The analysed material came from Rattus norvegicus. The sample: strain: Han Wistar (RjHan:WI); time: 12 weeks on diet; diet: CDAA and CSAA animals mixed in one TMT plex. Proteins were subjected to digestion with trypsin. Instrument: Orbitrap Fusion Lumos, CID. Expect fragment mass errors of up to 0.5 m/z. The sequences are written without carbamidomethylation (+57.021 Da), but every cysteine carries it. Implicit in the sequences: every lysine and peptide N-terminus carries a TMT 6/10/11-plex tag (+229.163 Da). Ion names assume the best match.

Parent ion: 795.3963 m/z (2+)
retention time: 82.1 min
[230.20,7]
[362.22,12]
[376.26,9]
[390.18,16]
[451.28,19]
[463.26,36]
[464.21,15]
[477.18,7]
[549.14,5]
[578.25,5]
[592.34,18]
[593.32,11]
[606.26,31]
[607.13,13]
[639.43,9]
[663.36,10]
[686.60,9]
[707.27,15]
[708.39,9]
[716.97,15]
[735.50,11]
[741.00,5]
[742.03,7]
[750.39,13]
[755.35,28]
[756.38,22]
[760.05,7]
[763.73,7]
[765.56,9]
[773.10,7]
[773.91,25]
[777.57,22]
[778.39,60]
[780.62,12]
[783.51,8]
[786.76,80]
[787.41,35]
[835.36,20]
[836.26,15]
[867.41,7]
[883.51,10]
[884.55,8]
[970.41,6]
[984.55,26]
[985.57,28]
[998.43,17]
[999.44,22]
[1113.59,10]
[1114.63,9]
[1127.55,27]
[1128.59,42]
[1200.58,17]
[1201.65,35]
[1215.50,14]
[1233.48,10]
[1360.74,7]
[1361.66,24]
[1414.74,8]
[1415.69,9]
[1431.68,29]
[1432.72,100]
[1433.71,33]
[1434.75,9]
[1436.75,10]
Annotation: 786.76 is p-H2O++ | 463.26 is y2 | 606.26 is b3 | 755.35 is y4 | 1127.55 is b7 | 984.55 is y6 | 835.36 is b5 | 592.34 is y3 | 1200.58 is y8 | 998.43 is b6 | 390.18 is b1 | 464.21 is y2 iso1 | 707.27 is b4 | 607.13 is b3 iso1 | 362.22 is a1 | 883.51 is y5 | 1113.59 is y7 | 376.26 is y1 | 477.18 is b2 | 970.41 is a6 | 578.25 is a3
Putative IDs:
1) CSETQYESK, probability 99%
PTMs: only the fixed ones
Formula: C61[13C]8H110N14[15N]2O24S
Calculated mass: 1588.7809 Da
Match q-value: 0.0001
Protein match: 14-3-3 protein gamma (Ywhag, P61983)
Residues: 112-120
Observed mass: 1588.778 Da
Stretches of unproven order: none